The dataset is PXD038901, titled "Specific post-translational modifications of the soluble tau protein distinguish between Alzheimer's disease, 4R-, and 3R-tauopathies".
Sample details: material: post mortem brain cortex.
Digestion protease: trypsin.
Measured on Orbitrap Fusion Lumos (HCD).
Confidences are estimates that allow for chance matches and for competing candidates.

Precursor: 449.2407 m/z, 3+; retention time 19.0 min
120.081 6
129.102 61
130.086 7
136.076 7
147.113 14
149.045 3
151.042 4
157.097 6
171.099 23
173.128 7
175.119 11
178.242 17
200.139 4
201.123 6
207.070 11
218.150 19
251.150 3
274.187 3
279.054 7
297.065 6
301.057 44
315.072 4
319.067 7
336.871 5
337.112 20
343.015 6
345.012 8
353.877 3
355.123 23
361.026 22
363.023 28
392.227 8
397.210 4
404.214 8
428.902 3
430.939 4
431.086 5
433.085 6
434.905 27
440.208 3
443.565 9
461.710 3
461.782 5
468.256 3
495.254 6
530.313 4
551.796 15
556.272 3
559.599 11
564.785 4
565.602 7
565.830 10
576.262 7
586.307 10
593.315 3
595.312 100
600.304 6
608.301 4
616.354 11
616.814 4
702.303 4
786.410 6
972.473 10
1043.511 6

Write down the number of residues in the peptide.
Number of residues: 12.

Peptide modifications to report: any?
Reportable modification: yes; carbamylation on the N-terminus.

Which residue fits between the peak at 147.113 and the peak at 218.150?
The distance between the peaks is 71.037, which fits the residue mass of alanine (A), 71.037.

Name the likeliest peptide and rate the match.
1. [+43.0058]-LSIRKEGDGEAK, probable, 85%

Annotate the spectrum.
y11^2 = 595.312, a1 = 129.102, y2 = 218.150, y10^2 = 551.796, y1 = 147.113, y9-NH3 = 972.473, y11-H2O^2 = 586.307, parent-NH3^3 = 443.565, y4 = 404.214, y1-NH3 = 130.086, y6 = 576.262, y9^2 = 495.254, y2-NH3 = 201.123, b11^2 = 600.304, b1 = 157.097, y2-H2O = 200.139, b10^2 = 564.785, y11^3 = 397.210, b10-NH3^2 = 556.272